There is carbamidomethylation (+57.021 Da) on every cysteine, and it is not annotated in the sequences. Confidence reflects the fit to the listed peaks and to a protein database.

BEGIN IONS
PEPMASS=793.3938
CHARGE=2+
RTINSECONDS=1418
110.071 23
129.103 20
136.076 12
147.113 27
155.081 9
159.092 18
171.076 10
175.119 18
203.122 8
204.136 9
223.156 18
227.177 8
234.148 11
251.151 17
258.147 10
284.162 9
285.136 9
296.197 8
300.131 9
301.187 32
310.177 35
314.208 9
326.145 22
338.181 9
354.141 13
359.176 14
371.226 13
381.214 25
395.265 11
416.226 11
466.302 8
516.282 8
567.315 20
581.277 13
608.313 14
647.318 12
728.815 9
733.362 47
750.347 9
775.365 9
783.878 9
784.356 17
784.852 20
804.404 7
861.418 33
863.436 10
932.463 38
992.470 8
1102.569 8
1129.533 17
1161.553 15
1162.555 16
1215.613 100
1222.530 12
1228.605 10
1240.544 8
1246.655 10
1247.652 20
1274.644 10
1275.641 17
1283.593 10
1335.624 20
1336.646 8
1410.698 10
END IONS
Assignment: HLIDEMDLNSDRK (prob. 0.90)
PTMs: none
Calculated mass: 1584.7566 Da
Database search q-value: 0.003
Source protein: Reticulocalbin-2 (RCN2, Q0VCQ9)
Residues: 270-282
Stretches of unproven order: H1-L2, D4-R12
Annotated peaks: {"110.071": "immonium H", "129.103": "y1-H2O", "147.113": "y1", "223.156": "a2", "251.151": "b2", "1222.530": "y10", "1335.624": "y11"}

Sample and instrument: The sample derives from Bos taurus. Experimental condition: strain: Holstein; material: rumen epithelium. Proteins were proteolysed with trypsin. Which instrument and fragmentation? Q Exactive HF and HCD.